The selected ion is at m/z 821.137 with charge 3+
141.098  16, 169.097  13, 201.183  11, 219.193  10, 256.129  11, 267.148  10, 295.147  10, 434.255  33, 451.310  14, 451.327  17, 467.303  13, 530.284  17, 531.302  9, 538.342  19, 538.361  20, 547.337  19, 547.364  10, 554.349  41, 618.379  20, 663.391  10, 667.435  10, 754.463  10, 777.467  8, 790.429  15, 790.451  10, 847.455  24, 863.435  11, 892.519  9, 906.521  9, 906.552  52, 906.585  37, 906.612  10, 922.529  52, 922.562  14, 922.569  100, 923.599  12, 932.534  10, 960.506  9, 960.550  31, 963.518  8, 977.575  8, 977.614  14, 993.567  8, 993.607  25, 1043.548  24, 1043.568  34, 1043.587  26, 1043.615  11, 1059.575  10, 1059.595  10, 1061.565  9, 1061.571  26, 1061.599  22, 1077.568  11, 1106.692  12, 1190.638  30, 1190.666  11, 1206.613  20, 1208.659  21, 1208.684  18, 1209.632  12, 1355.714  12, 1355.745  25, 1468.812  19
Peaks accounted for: none made
Call: no reliable match
Observed mass: 2460.389 Da

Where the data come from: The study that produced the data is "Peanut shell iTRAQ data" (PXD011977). The sample under study is from Arachis hypogaea. Sample conditions: run type: fraction series; material: shell; extract: high-pH reversed-phase peptide fraction; itraq channels: mixed treatment conditions. Digestion protease: trypsin. Instrument = TripleTOF 5600.